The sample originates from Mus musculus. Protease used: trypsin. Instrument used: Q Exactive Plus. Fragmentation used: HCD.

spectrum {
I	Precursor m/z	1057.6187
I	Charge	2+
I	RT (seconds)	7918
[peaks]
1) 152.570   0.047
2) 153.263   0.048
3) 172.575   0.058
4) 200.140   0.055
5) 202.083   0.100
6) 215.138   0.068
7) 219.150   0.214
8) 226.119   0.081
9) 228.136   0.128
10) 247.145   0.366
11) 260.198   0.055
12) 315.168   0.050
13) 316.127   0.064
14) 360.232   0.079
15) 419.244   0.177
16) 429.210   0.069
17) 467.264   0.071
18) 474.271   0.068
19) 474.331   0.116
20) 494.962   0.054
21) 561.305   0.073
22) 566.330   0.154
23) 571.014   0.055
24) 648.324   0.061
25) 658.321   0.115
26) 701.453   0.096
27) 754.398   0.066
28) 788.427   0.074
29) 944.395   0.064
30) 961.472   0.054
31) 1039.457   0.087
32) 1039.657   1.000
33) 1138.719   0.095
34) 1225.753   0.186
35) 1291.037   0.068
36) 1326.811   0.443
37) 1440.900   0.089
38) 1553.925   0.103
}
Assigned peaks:
* 260.20 = y2 +LK
* 474.33 = y4 +TL
* 701.45 = y6 +QV
* 1039.66 = y9 +PQI
* 1138.72 = y10 +V
* 1225.75 = y11 +S
* 1326.81 = y12 +T
* 1553.93 = y14 +NI
* 247.15 = b2 +FV
* 360.23 = b3 +L
* 474.27 = b4 +N
* 561.31 = b5 +S
* 788.43 = b7 +NI
* 658.32 = b6-NH3
* 219.15 = a2
* 200.14 = internal LN-CO
* 202.08 = internal NS
* 215.14 = internal IT
* 226.12 = internal PQ
* 228.14 = internal LN
* 315.17 = internal LNS
* 316.13 = internal NSN
* 429.21 = internal LNSN
* 467.26 = internal PQIQ
* 566.33 = internal PQIQV
Putative peptide: FVLNSNITSVPQIQVTLLK
Match confidence: almost certain, 99%
Next best: nothing close
Modifications: none
Molecular formula: C97H164N24O28
Calculated monoisotopic mass: 2113.2147 Da
Explained intensity: 81%
Backbone bonds with an ion: 11 of 18
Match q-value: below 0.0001